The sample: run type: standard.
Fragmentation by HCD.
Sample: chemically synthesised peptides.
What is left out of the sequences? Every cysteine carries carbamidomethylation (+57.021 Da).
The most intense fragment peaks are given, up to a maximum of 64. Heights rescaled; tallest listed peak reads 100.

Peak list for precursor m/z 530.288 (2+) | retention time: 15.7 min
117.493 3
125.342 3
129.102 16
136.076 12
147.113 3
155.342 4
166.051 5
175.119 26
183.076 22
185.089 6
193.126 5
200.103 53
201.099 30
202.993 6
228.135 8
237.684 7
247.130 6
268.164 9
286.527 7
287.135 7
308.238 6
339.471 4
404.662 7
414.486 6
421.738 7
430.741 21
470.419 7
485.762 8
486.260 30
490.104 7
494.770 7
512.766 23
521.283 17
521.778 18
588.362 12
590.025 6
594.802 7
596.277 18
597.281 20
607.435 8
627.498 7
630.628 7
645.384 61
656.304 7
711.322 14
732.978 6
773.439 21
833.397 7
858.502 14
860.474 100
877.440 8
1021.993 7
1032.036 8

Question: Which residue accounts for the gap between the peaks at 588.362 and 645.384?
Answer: Between the peaks lies a gap of 57.022, matching glycine (G), for which the residue mass is 57.021.

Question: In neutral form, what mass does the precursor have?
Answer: With 1.00728 as the proton mass, (m/z − 1.00728) × 2 = 1058.561 Da.

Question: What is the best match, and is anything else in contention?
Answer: AQSQGWVKR (confident, 99%)

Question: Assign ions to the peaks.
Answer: y7 (860.474) | y5 (645.384) | b2 (200.103) | y8-NH3++ (486.260) | y1 (175.119) | b2-NH3 (183.076) | y6 (773.439) | y7++ (430.741) | precursor-NH3++ (521.778) | precursor-H2O++ (521.283) | y4 (588.362) | y8-H2O++ (485.762) | y8++ (494.770) | y7-H2O++ (421.738) | b3 (287.135)

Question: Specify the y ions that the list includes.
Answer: y1, y4, y5, y6, y7 and y8.

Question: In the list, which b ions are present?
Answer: b2 and b3.

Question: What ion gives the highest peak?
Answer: For m/z 860.474, the assignment is y7: the last 7 residues (SQGWVKR), charge 1+.